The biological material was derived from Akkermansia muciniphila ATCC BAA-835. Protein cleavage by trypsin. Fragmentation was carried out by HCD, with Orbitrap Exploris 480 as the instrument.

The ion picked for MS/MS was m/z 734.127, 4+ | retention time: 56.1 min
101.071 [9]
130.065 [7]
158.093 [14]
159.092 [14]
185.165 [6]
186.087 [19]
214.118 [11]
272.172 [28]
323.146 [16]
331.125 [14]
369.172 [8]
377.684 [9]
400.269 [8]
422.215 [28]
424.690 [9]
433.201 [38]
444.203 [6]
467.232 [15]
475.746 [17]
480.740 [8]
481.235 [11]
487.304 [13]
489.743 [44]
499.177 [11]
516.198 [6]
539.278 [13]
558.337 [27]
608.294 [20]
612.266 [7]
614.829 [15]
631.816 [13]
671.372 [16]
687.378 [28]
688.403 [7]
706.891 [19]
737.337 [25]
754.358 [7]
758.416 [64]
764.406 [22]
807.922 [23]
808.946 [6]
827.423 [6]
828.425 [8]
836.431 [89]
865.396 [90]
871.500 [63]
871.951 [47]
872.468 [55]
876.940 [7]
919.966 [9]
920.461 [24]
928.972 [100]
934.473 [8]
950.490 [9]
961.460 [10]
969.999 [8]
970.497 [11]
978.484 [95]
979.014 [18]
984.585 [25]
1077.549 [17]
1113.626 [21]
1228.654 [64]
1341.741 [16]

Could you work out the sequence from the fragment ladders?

The precursor appears at m/z 734.127 with charge 4+; its neutral mass is 2932.479 Da.

y ions in order from the C-terminus, measured from water plus a proton (19.018):
y2 272.172: +253.154 = a gap that could be P + R
y3 400.269: +128.097 = K
y4 487.304: +87.035 = S
y5 558.337: +71.033 = A
y6 687.378: +129.041 = E
y7 758.416: +71.038 = A
y8 871.500: +113.084 = L/I
y9 984.585: +113.085 = L/I
y10 1113.626: +129.041 = E
y11 1228.654: +115.028 = D
y12 1341.741: +113.087 = L/I
Interval from the last y ion to the full peptide (MH+): 1591.75 = an unassigned stretch

Take a proton (1.007) as the start and read the b series from the N-terminus:
b2 186.087: +185.080 = a gap that could be A + N, or G + Q
b3 323.146: +137.059 = H
b4 422.215: +99.069 = V
b5 608.294: +186.079 = W
b6 737.337: +129.043 = E
b7 865.396: +128.059 = Q
b8 978.484: +113.088 = L/I
b9 1077.549: +99.065 = V

From b 1077.549, y 1341.741 and the neutral mass: 515.20 = an unassigned stretch

Combined: [gap 185.080]HVWEQLV[gap 515.20]LDELLAEASK[gap 253.154]. These steps give only the mass of each gap. Read L as L or I.

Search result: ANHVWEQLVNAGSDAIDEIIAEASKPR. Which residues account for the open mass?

AN accounts for the 185.080 gap (calc. 185.080).
NAGSDA accounts for the 515.20 gap (calc. 515.198).
PR accounts for the 253.154 gap (calc. 253.154).
Peptide mass: 2932.468 Da (calculated).

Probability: 0.99
What each peak is: {"101.071": "immonium Q", "158.093": "a2", "159.092": "immonium W", "186.087": "b2", "214.118": "VN internal", "272.172": "y2", "323.146": "b3", "331.125": "AGSD internal", "369.172": "b6++", "400.269": "y3", "422.215": "b4", "424.690": "b7-NH3++", "433.201": "b7++", "480.740": "b8-H2O++", "481.235": "b8-NH3++", "487.304": "y4", "489.743": "b8++", "539.278": "b9++", "558.337": "y5", "608.294": "b5", "614.829": "y11++", "631.816": "b11++", "671.372": "y12++", "687.378": "y6", "706.891": "y13++", "737.337": "b6", "758.416": "y7", "764.406": "y14++", "807.922": "y15++", "827.423": "y16-H2O++", "836.431": "y16++", "865.396": "b7", "871.500": "y8", "871.951": "y17++", "919.966": "y18-H2O++", "920.461": "b26+++", "928.972": "y18++", "950.490": "a8", "961.460": "b8-NH3", "969.999": "y19-NH3++", "970.497": "y19-NH3++ isotope", "978.484": "b8", "984.585": "y9", "1077.549": "b9", "1113.626": "y10", "1228.654": "y11", "1341.741": "y12"}